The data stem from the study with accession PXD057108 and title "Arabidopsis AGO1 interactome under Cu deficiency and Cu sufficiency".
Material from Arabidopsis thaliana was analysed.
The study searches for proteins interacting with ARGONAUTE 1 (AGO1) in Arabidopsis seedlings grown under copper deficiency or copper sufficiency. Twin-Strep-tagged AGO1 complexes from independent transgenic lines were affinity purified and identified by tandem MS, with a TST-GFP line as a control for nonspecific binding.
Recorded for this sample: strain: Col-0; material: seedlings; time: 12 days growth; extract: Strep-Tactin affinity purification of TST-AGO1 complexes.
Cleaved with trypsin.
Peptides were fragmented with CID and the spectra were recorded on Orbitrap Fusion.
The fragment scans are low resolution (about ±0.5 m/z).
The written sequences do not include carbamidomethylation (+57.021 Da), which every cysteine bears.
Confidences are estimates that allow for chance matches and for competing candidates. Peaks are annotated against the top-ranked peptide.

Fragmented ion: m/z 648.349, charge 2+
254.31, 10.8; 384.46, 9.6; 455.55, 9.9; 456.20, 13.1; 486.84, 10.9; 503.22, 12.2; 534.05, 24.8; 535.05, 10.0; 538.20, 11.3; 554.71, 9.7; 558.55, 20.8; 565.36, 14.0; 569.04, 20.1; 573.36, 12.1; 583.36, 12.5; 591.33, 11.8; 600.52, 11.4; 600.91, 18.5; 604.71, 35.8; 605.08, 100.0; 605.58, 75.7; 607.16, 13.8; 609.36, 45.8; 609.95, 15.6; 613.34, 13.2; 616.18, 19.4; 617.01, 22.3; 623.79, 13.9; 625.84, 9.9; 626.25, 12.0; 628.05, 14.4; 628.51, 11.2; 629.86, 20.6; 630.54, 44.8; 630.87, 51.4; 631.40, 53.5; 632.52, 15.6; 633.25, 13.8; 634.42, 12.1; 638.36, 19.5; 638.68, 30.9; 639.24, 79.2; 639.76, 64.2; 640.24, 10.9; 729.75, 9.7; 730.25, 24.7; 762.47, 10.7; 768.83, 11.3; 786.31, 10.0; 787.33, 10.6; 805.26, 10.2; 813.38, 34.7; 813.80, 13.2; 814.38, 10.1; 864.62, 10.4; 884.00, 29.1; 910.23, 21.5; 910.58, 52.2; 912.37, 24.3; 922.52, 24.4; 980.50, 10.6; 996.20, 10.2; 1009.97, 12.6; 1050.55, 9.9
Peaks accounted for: precursor-H2O++ (639.24), y6 (813.38), b7 (922.52), y7 (912.37), y5-NH3 (633.25), y4 (503.22), b8 (1050.55)
Match: LRNVYFEQAR [0.95]
Monoisotopic mass: 1294.6782 Da
Matched intensity: 14%
Bond coverage: 5 of 9
Precursor neutral mass: 1294.683 Da